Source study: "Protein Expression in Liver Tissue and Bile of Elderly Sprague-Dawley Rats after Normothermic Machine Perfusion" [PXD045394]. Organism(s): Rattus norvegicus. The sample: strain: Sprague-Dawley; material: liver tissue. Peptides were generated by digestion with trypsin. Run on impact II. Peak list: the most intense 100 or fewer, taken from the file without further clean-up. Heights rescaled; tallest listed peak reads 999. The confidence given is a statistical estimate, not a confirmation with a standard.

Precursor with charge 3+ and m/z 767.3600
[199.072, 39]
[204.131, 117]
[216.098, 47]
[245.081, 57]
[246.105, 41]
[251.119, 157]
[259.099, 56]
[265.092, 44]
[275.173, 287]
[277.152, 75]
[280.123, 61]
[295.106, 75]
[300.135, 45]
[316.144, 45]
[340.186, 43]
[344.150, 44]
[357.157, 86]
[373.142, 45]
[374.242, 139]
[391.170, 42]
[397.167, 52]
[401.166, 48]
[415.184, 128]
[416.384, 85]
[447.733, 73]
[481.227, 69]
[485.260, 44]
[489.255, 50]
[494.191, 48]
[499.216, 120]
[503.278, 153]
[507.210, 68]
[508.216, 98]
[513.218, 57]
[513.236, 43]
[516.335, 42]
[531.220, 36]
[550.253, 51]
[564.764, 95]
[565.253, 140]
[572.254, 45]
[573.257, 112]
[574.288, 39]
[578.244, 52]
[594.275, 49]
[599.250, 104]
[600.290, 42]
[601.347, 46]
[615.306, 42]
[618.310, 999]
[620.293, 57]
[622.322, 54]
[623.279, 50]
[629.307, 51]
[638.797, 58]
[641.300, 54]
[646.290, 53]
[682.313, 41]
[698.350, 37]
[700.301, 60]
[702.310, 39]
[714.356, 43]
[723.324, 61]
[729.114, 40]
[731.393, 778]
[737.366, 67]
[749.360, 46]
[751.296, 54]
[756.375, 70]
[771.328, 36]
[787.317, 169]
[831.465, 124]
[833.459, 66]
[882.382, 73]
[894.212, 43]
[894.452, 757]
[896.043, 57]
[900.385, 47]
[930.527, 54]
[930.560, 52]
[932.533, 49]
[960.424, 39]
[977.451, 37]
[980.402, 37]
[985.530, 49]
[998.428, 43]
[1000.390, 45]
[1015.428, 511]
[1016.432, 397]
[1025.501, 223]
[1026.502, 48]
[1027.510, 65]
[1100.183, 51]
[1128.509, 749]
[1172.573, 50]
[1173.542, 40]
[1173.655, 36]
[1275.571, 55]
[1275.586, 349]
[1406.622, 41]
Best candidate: DGTTHSTSLDLFMYLN[+0.9840]EVAGK (near certain)
Calculated monoisotopic mass: 2299.0678 Da
Precursor mass error: -4.2 ppm
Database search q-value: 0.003
From protein: Argininosuccinate synthase (Ass1, P09034)
Location: 240-260
Neutral mass: 2299.058 Da
Order not fixed by the main ion series: D1-S6, L9-D10, G20-K21
Identified fragments:
y6+	618.310
y7+	731.393
y8+	894.452
b11+	1128.509
b10+	1015.428
b10+ 13C	1016.432
b12+	1275.586
y3+	275.173
y9+	1025.501
b8+	787.317
y5+	503.278
y4+	374.242
int(N[+0.9840]EVA)	415.184
b10-H2O++	499.216
y2+	204.131
b6+	599.250
b10++	508.216
b11++	564.764
y8++	447.733
b9-H2O+	882.382
b7+	700.301
y10+	1172.573
b5-H2O+	494.191
y9+ 13C	1026.502
y7-NH3+	714.356
y6-H2O+	600.290
b13+	1406.622
a3+	246.105